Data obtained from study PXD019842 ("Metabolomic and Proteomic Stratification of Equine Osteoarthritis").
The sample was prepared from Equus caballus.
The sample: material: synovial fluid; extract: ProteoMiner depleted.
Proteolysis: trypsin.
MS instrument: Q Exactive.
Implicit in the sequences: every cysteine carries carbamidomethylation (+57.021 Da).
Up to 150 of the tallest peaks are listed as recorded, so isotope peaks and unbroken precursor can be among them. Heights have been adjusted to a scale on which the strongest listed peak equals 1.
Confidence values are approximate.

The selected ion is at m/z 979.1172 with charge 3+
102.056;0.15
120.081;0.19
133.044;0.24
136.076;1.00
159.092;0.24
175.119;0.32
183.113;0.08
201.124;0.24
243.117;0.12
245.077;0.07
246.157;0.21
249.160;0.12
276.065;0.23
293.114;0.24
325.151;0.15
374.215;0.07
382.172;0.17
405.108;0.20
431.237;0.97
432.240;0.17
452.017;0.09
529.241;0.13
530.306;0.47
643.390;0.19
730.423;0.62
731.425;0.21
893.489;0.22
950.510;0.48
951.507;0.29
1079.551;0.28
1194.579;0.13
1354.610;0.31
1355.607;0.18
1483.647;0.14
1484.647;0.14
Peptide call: EVNGFWTNEVLYECDEGYSLVGQAR (0.99)
Molecular formula: C129H187N33O44S; Theoretical neutral mass: 2934.3130 Da; Intensity explained: 95%; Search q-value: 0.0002; From protein: Complement component 4 binding protein alpha (C4BPA, A0A3Q2HVB6); Neutral mass: 2934.330 Da; Order not fixed by the main ion series: E1-Y12
Fragment annotation:
102.056: a1
120.081: Imm-F
133.044: Imm-C(cam)
136.076: Imm-Y
159.092: Imm-W
175.119: y1
201.124: a2
245.077: int(DE)
246.157: y2
276.065: int(CD)
293.114: int(YE)
325.151: b3-H2O
374.215: y3
382.172: b4-H2O
405.108: int(ECD)
431.237: y4
432.240: y4 iso1
529.241: b5-H2O
530.306: y5
643.390: y6
730.423: y7
731.425: y7 iso1
893.489: y8
950.510: y9
951.507: y9 iso1
1079.551: y10
1194.579: y11
1354.610: y12
1355.607: y12 iso1
1483.647: y13
1484.647: y13 iso1